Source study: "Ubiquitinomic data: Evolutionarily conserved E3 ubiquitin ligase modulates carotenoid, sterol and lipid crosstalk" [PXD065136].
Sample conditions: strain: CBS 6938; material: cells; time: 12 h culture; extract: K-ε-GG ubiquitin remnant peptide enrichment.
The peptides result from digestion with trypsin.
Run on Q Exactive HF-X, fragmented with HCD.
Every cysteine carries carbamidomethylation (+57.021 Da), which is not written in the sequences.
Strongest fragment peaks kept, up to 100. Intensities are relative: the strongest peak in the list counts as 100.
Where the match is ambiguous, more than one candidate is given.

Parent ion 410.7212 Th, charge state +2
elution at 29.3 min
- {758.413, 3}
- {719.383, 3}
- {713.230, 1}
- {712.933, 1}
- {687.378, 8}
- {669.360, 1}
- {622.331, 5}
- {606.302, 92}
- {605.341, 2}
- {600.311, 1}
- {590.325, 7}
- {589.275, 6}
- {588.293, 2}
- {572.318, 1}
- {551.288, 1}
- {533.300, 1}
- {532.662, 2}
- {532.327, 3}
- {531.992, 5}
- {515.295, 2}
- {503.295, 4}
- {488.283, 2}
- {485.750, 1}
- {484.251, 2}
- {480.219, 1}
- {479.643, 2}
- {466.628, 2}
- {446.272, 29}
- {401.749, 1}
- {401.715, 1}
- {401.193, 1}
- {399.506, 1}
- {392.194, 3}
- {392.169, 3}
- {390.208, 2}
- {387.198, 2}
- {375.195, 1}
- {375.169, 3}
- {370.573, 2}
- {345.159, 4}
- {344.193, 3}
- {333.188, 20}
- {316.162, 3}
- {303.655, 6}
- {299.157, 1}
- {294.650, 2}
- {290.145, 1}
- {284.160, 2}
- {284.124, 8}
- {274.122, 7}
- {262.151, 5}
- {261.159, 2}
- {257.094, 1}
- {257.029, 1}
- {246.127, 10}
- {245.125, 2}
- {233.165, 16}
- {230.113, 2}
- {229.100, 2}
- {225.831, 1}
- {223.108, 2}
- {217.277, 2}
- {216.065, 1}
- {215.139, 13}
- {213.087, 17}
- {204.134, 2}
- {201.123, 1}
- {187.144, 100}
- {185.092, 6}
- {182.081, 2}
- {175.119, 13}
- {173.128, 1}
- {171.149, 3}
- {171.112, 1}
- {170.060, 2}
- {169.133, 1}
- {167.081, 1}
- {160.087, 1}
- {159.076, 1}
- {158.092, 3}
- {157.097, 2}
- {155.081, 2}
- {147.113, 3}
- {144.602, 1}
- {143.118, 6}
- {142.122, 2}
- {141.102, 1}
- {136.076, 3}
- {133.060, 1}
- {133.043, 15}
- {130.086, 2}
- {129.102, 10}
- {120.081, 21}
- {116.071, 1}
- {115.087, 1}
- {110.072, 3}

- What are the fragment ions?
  {"y1": 175.12, "y2": 262.15, "y3": 333.19, "y4": 446.27, "y5": 606.30, "y5++": 303.66, "y6": 719.38, "b2": 215.14, "b3": 375.17, "y1-NH3": 158.09, "y2-NH3": 245.13, "y3-NH3": 316.16, "y5-H2O": 588.29, "y5-NH3": 589.28, "y5-H2O++": 294.65, "a2": 187.14, "precursor-H2O++": 401.72, "int(AS)": 159.08, "int(LC-CO)": 246.13, "int(LC)": 274.12, "int(CLA)": 345.16, "imm. C(cam)": 133.04}

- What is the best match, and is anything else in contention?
  - TLCLASR: 99%

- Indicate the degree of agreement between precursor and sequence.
  Theoretical m/z 410.7209; mass error +0.7 ppm.

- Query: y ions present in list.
  y1, y2, y3, y4, y5 and y6.

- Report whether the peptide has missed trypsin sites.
  No missed sites.

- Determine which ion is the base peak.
  For m/z 187.144, the assignment is a2: the first 2 residues (TL), charge 1+, minus CO.